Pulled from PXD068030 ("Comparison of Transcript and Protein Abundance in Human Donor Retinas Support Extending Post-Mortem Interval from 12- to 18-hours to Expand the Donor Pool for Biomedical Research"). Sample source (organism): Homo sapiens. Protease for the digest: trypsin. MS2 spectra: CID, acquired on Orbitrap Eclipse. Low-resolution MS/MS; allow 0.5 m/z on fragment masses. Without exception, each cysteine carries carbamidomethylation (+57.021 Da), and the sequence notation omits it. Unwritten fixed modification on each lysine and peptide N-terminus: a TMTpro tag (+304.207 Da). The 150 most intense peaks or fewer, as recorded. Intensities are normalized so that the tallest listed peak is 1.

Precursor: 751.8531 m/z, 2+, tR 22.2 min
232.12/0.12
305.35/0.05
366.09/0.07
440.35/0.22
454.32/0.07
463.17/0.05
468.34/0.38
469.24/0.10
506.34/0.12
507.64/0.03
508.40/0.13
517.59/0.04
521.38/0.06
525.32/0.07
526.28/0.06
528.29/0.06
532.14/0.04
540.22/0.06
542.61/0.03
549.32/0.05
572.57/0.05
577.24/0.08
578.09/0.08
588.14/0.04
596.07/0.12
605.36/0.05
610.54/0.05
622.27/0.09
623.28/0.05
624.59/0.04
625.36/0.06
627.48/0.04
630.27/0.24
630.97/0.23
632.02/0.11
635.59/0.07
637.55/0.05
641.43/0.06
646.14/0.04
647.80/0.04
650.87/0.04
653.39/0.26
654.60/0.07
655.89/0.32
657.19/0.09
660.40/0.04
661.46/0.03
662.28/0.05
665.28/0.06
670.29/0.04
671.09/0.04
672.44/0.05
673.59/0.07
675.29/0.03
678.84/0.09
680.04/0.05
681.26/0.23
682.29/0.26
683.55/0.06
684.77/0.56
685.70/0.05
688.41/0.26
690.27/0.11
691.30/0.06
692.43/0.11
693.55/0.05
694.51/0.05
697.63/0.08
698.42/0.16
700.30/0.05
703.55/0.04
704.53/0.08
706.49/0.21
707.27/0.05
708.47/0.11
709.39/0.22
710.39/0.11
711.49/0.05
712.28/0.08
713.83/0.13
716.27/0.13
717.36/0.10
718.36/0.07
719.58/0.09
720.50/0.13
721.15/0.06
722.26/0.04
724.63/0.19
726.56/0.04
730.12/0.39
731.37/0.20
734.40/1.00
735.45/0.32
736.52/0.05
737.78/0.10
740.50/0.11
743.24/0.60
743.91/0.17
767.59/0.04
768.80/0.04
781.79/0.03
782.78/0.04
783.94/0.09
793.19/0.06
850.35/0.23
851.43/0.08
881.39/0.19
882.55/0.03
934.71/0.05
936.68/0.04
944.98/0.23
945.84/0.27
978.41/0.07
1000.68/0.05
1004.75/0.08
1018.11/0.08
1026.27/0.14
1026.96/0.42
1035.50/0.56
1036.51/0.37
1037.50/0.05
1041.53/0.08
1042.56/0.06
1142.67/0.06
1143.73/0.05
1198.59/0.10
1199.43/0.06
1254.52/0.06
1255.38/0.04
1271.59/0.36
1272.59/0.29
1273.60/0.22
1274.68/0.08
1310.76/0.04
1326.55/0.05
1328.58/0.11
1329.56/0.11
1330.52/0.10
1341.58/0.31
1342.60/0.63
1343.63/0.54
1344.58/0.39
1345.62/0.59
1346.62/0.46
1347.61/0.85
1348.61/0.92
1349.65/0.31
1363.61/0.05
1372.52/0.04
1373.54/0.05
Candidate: YGQGGNCTEGR (99%)
Mods: only the fixed ones
Chemical formula: C54[13C]7H96N18[15N]2O22S
Precursor mass error: +0.8 ppm
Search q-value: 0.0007
Organism: Homo sapiens
Fragment ions:
232.12 y2
440.35 a1
468.34 b1
469.24 b1 isotope
525.32 b2
605.36 y5-NH3
622.27 y5
623.28 y5 isotope
625.36 a3
653.39 b3
682.29 a4
692.43 b4-H2O
743.24 prec-H2O++
850.35 y8
851.43 y8 isotope
881.39 b6
882.55 b6 isotope
978.41 y9
1035.50 y10
1036.51 y10 isotope
1041.53 b7
1042.56 b7 isotope
1142.67 b8
1143.73 b8 isotope
1254.52 b9-NH3
1255.38 b9-NH3 isotope
1271.59 b9
1272.59 b9 isotope
1328.58 b10
1329.56 b10 isotope